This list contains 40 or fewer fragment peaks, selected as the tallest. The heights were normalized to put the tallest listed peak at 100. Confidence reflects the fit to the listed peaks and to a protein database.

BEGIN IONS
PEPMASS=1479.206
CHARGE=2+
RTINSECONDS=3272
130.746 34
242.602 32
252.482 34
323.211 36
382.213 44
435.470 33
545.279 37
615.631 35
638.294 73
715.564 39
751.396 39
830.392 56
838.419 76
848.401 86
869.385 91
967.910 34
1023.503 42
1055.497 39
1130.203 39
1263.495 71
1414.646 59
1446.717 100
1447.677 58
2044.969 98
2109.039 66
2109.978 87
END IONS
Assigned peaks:
mz,ion
638.294,y5
751.396,y6
838.419,y7
2109.039,y18
382.213,b4
545.279,b5
848.401,b8
830.392,b8-18
1446.717,p-64(2+)
323.211,internal PPK
ID: GPQVYTMAPPKEEM[Oxidation]TQSQVSITC[Carbamidomethyl]MVK selected as M+1
Chance of being right: 0.50

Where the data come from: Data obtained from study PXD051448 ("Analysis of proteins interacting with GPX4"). Sample from Homo sapiens. Sample details: strain: HEK293T; material: cell lysate; genotype: empty vector; extract: anti-Flag immunoprecipitation. Peptides were produced with trypsin as the protease. Instrument: LTQ Orbitrap (fragmentation by HCD).